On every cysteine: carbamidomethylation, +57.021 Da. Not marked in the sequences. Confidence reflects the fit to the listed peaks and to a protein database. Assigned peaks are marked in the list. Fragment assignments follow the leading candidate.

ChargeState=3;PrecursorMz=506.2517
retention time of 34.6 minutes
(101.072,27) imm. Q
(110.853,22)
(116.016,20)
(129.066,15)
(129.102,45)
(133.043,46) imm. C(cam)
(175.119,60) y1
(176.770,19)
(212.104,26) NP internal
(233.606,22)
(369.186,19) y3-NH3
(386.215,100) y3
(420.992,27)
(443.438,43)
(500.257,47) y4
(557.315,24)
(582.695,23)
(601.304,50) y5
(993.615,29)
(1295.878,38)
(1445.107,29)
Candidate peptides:
1. KWELCQATNPNR - 0.90
Modifications: only the fixed ones
Elemental formula: C64H101N21O20S
Calculated mass: 1515.7252 Da
Precursor mass error: +5.3 ppm
Explained intensity: 51%
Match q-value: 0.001

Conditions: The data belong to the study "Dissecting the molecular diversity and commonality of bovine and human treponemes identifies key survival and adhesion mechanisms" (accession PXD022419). Sample conditions: material: cell pellet. Protein digestion was performed with trypsin. Acquisition instrument: Q Exactive.